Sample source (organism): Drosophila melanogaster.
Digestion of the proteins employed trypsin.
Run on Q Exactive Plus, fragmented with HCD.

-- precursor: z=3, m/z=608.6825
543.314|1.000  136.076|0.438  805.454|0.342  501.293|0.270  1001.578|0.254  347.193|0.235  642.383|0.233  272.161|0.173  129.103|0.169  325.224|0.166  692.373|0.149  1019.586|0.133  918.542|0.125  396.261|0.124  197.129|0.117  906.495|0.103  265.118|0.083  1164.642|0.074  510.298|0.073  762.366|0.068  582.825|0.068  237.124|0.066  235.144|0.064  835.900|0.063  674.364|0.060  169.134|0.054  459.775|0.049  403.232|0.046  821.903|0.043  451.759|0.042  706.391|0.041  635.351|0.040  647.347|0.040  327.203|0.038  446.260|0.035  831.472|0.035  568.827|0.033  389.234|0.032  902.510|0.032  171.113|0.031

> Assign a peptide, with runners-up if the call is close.
VAPHSSIILTYVPVKAE
Est. probability: 99%

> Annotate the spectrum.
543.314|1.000[y5]  136.076|0.438[immonium Y]  805.454|0.342[b8]  501.293|0.270[b10-H2O(2+)]  1001.578|0.254[b10-H2O]  347.193|0.235[y3]  642.383|0.233[y6]  272.161|0.173[y5(2+)]  129.103|0.169[unknown]  325.224|0.166[internal PVK]  692.373|0.149[b7]  1019.586|0.133[b10]  918.542|0.125[b9]  396.261|0.124[internal PVKA]  197.129|0.117[internal VP]  906.495|0.103[y8]  265.118|0.083[internal TY]  1164.642|0.074[b11-H2O]  510.298|0.073[b10(2+)]  762.366|0.068[unknown]  582.825|0.068[b11-H2O(2+)]  237.124|0.066[internal TY-CO]  235.144|0.064[unknown]  835.900|0.063[unknown]  674.364|0.060[b7-H2O]  169.134|0.054[internal VP-CO]  459.775|0.049[b9(2+)]  403.232|0.046[b8(2+)]  821.903|0.043[unknown]  451.759|0.042[unknown]  706.391|0.041[unknown]  635.351|0.040[internal PHSSII]  647.347|0.040[unknown]  327.203|0.038[unknown]  446.260|0.035[y4]  831.472|0.035[unknown]  568.827|0.033[unknown]  389.234|0.032[unknown]  902.510|0.032[unknown]  171.113|0.031[b2]

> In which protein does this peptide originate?
alpha-glucosidase (CD98hc, A0A0B4KGE4), residues 613 to 629.

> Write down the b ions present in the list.
b2, b7, b8, b9 and b10.

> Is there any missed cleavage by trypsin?
1 skipped, after K15.

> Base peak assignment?
The identity of the m/z 543.314 peak is y5: the last 5 residues (PVKAE), charge 1+.